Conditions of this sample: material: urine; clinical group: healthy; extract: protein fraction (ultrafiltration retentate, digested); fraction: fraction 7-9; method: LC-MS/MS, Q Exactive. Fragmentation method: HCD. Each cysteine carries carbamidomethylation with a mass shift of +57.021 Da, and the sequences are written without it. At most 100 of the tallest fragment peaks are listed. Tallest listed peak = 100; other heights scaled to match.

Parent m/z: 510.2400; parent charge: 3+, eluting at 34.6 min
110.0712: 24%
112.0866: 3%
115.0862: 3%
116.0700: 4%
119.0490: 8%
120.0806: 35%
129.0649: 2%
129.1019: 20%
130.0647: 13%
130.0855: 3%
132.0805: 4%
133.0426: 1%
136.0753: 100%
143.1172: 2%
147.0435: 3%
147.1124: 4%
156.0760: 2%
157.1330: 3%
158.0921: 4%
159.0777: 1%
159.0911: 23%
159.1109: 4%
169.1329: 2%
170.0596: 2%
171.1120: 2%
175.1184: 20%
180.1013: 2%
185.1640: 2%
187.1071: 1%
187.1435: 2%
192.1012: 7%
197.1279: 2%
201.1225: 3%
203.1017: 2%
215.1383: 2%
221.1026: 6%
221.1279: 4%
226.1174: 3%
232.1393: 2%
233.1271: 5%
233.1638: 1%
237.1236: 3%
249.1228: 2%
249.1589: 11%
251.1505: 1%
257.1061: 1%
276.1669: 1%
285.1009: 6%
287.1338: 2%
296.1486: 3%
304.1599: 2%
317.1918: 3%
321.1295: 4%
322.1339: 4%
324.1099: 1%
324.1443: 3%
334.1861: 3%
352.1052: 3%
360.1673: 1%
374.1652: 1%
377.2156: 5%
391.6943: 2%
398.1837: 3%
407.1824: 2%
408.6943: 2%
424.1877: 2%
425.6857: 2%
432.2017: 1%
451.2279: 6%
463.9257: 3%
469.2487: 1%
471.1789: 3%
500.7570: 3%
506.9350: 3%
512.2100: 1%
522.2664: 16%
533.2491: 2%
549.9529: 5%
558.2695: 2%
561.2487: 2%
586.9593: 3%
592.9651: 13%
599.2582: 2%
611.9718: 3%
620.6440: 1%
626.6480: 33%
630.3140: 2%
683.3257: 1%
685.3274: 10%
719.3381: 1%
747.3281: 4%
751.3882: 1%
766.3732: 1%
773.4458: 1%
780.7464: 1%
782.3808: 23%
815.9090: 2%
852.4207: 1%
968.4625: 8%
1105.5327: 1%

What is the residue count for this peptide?
It has 11 residues.

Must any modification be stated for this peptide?
Yes, report oxidation on M3.

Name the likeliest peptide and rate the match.
YLM[+15.9949]HWPYAFER
Conf.: 99%

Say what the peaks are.
110.0712 is imm H | 112.0866 is imm R-NH3 | 120.0806 is imm F | 136.0753 is imm Y | 158.0921 is y1-NH3 | 159.0911 is imm W | 175.1184 is y1 | 226.1174 is y3++ | 249.1589 is a2 | 257.1061 is M[+15.9949]H-CO internal | 285.1009 is M[+15.9949]H internal | 287.1338 is y2-NH3 | 296.1486 is HW-CO internal | 304.1599 is y2 | 324.1443 is HW internal | 374.1652 is b5++ | 391.6943 is y6++ | 398.1837 is LM[+15.9949]H internal | 424.1877 is b3 | 451.2279 is y3 | 471.1789 is M[+15.9949]HW internal | 522.2664 is y4 | 533.2491 is a4 | 561.2487 is b4 | 683.3257 is y10++ | 685.3274 is y5 | 747.3281 is b5 | 782.3808 is y6 | 968.4625 is y7 | 1105.5327 is y8

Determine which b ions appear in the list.
b3, b4 and b5.

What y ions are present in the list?
y1, y2, y3, y4, y5, y6, y7, y8 and y10.